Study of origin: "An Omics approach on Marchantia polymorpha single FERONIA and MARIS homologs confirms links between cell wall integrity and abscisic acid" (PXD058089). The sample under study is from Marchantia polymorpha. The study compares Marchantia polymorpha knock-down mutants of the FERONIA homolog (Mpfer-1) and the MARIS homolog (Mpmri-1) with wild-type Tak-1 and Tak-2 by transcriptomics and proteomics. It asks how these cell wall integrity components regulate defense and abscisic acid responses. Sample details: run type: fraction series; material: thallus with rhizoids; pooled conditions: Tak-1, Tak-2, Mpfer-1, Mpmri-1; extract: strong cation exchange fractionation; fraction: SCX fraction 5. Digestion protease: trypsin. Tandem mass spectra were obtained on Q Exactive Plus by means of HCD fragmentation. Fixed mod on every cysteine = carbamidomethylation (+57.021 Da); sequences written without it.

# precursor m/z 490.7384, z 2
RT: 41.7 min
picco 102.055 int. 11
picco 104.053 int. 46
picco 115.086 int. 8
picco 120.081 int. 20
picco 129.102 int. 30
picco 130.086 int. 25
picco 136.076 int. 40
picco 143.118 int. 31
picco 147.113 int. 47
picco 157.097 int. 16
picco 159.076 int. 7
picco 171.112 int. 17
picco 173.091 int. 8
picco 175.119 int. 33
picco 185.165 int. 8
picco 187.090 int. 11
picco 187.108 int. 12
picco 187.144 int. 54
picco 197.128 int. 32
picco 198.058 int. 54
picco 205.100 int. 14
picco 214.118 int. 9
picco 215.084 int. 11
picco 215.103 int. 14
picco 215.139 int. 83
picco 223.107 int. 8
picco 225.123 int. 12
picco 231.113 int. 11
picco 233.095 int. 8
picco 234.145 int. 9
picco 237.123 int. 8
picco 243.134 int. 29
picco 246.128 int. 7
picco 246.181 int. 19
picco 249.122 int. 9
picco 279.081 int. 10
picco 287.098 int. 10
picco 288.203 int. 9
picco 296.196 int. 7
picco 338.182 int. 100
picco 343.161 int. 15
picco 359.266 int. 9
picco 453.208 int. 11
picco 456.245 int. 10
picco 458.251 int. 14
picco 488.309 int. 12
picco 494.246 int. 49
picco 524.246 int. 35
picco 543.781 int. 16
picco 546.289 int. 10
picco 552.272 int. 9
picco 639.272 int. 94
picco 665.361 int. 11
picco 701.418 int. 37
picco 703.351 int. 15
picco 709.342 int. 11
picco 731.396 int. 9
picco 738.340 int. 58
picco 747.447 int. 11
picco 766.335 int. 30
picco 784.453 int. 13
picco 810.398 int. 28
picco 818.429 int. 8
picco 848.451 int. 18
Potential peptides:
  ELVDADYR: 99%
PTMs: none
Theoretical neutral mass: 979.4611 Da
Precursor error: +1.2 ppm
Intensity explained: 35%
Bond coverage: 6 of 7
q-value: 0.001
Source protein: Methyltransferase type 11 domain-containing protein (AXG93_4324s1160, A0A176VZY2)
Precursor neutral mass: 979.462 Da
Interpreted peaks: 102.055 -> a1 | 136.076 -> Imm-Y | 175.119 -> y1 | 215.139 -> a2 | 225.123 -> b2-H2O | 243.134 -> b2 | 338.182 -> y2 | 453.208 -> y3 | 524.246 -> y4 | 639.272 -> y5 | 738.340 -> y6